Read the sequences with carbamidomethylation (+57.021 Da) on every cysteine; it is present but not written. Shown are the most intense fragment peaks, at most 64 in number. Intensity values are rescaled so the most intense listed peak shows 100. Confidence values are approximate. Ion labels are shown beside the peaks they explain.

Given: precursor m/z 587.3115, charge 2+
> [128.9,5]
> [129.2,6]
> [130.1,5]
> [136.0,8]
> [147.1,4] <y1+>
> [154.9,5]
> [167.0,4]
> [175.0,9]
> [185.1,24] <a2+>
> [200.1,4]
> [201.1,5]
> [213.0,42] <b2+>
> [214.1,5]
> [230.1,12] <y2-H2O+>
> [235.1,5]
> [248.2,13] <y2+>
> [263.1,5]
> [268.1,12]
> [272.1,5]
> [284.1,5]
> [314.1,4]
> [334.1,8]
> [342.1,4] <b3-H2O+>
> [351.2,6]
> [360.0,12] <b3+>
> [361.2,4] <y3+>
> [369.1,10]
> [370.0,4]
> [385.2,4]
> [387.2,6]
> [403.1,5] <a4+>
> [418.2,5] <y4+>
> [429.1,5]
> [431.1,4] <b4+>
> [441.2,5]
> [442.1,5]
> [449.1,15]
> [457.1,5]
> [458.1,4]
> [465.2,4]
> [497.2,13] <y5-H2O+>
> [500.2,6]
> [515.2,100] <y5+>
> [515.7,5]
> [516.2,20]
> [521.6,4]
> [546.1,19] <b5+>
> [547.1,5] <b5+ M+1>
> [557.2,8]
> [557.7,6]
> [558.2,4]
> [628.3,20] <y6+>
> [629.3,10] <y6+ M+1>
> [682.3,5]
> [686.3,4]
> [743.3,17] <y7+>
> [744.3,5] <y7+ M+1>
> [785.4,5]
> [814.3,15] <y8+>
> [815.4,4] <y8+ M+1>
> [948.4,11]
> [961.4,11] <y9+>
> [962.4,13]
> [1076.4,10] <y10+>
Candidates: {"PDFADIPGLTK": 0.99}
Modified residues: none
Calculated mass: 1172.6077 Da
Precursor error: +0.6 ppm
Explained intensity: 57%
Measured neutral mass: 1172.608 Da

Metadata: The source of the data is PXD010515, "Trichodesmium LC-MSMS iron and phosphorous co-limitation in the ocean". Organism of origin: Trichodesmium erythraeum IMS101. Recorded for this sample: strain: IMS101. Protease used: trypsin. Measurements were performed with Orbitrap Fusion as the instrument. Low-resolution MS/MS; allow 0.5 m/z on fragment masses.